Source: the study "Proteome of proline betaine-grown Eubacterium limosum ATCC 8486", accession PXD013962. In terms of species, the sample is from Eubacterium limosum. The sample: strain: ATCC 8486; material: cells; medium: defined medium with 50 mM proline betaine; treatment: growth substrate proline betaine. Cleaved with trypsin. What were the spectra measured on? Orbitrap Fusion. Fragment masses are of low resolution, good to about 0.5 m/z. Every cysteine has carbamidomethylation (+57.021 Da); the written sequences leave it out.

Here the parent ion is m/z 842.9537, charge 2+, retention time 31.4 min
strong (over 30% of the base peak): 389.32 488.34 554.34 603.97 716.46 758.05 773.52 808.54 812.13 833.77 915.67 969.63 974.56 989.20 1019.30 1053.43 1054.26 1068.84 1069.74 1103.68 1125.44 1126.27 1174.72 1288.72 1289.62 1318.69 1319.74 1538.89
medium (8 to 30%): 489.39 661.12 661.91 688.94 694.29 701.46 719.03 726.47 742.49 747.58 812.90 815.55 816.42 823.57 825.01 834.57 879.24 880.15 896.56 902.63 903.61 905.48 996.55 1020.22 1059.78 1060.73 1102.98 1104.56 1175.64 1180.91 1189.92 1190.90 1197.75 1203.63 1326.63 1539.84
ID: AVLLNAEEEDIEIVK - high, 99%
Mods: none
Calculated mass: 1683.8931 Da
Explained intensity: 30%
Precursor neutral mass: 1683.893 Da
Assignments:
1103.68: y9
758.05: y13^2+
1288.72: y11
1174.72: y10
488.34: y4
974.56: y8
833.77: prec-H2O^2+
1289.62: y11 isotope
716.46: y6
1538.89: b14
969.63: b9
1104.56: y9 isotope
1326.63: b12
1197.75: b11
823.57: b8-NH3
701.46: y12^2+
1175.64: y10 isotope
489.39: y4 isotope
1539.84: b14 isotope